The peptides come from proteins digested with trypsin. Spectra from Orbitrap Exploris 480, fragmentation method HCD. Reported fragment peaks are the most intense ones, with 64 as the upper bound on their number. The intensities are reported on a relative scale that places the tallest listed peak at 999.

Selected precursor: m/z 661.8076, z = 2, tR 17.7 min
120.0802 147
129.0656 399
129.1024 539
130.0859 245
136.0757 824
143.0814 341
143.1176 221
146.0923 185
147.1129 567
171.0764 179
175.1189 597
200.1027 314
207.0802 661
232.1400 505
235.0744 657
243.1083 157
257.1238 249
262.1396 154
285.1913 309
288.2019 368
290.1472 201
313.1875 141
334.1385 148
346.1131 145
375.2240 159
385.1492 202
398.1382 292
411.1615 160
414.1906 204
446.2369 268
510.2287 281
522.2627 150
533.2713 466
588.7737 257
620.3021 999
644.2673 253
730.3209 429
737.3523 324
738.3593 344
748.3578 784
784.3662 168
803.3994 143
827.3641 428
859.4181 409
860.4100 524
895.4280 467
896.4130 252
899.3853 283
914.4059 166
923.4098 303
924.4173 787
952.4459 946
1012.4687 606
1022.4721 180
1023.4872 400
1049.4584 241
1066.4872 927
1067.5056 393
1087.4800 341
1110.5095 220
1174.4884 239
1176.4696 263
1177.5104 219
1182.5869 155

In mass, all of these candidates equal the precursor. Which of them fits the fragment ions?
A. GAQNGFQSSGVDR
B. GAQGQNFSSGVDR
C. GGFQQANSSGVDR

The answer is GAQNGFQSSGVDR, option A.

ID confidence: 0.99
Assigned peaks: 175.1189 -> y1, 290.1472 -> y2, 446.2369 -> y4, 533.2713 -> y5, 620.3021 -> y6, 748.3578 -> y7, 895.4280 -> y8, 952.4459 -> y9, 1066.4872 -> y10, 129.0656 -> b2, 257.1238 -> b3, 1049.4584 -> y10-NH3, 1177.5104 -> y11-NH3, 588.7737 -> y11-H2O^2+, 411.1615 -> b5-NH3, 120.0802 -> imm(F)
Probable second peptide in the scan: M[Oxidation]SYGESQM[Oxidation]LDK, charge 2, m/z 660.78; its peaks: 147.1129 -> y1, 235.0744 -> b2, 262.1396 -> y2, 375.2240 -> y3, 398.1382 -> b3, 522.2627 -> y4, 737.3523 -> y6, 923.4098 -> y8